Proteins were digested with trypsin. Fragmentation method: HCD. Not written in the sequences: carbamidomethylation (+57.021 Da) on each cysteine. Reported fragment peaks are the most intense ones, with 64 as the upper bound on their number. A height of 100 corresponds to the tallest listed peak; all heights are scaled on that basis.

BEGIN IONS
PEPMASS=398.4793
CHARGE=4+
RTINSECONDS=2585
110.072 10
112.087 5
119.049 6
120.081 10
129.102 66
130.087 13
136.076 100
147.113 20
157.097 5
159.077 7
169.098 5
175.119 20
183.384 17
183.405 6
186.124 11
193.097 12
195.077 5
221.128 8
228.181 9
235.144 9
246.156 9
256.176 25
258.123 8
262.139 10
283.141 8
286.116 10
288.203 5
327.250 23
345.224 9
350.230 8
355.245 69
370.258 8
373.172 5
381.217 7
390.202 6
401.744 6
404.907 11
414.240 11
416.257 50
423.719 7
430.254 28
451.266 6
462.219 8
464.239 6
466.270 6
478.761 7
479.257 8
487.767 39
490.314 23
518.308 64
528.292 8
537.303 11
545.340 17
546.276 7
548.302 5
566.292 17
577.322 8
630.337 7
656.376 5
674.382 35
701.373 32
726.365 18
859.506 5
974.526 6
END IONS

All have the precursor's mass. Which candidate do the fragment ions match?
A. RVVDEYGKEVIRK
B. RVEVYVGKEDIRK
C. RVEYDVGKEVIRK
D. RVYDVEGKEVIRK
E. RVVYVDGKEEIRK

Selected: E, RVVYVDGKEEIRK. Matched b and y fragment ions: 3 for A, 3 for B, 2 for C, 2 for D and 12 for E.

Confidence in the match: 99%
Peak annotations: 147.11 y1, 545.34 y4, 674.38 y5, 401.74 y6^2+, 859.51 y7, 430.25 y7^2+, 974.53 y8, 487.77 y8^2+, 537.30 y9^2+, 256.18 b2, 355.25 b3, 518.31 b4, 129.10 y1-H2O, 130.09 y1-NH3, 656.38 y5-H2O, 478.76 y8-H2O^2+, 479.26 y8-NH3^2+, 528.29 y9-H2O^2+, 120.08 b2-NH3^2+, 228.18 a2, 327.25 a3, 490.31 a4, 186.12 internal GK, 112.09 imm(R-NH3), 136.08 imm(Y)